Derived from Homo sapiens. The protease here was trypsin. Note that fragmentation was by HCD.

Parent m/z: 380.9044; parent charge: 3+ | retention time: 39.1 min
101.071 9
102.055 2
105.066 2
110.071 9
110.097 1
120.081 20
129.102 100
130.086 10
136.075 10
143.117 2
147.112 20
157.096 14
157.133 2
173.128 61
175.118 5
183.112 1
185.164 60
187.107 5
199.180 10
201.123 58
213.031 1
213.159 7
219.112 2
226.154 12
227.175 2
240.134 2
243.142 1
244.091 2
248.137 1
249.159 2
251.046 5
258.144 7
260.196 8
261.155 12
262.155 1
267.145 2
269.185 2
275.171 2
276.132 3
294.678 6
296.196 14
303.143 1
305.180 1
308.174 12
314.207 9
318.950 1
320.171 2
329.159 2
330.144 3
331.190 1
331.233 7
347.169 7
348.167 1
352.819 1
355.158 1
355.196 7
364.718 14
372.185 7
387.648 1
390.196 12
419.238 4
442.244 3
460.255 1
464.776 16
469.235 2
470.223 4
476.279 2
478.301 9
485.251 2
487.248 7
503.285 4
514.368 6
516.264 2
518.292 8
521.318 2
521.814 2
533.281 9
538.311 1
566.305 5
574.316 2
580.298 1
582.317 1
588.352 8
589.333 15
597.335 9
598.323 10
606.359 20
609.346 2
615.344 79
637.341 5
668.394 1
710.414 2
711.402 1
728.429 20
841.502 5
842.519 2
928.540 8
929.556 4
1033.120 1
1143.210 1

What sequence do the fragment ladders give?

The uncharged mass of the precursor at m/z 380.9044 (3+) is 1139.691 Da.

y ladder, starting at 19.018 for water plus a proton, read from the C-terminus:
y1 147.112: +128.094 = K
y2 261.155: +114.043 = N
y3 390.196: +129.041 = E
y4 518.292: +128.096 = K
y5 615.344: +97.052 = P
y6 728.429: +113.085 = L/I
y7 841.502: +113.073 = L/I
y8 928.540: +87.038 = S
Step from the last y ion to MH+: 212.16 = possibly L/I + V (order not shown)

Putting the steps together: {212.16}SLLPKENK. This is not a full sequence. Leu and Ile weigh the same, so both are written L.

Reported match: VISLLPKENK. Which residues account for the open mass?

VI accounts for the 212.16 gap (calc. 212.152).
Peptide mass: 1139.691 Da (calculated).

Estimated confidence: firm, 99%
Assigned peaks:
- y(1)-H2O, 129.102
- y(5), 615.344
- a(2), 185.164
- y(6), 728.429
- y(1), 147.112
- y(8)(2+), 464.776
- int. ISL-H2O, 296.196
- y(6)(2+), 364.718
- y(3), 390.196
- y(5)(2+), 308.174
- y(2), 261.155
- y(5)-NH3, 598.323
- y(1)-NH3, 130.086
- int. ISL, 314.207
- y(5)-H2O, 597.335
- y(8), 928.540
- y(4), 518.292
- int. PKE, 355.196
- b(2), 213.159
- y(3)-H2O, 372.185
- y(7), 841.502
- y(6)-H2O, 710.414
- int. PKEN, 469.235
- y(9)(2+), 521.318
- imm(E), 102.055
- y(6)-NH3, 711.402
- y(2)-H2O, 243.142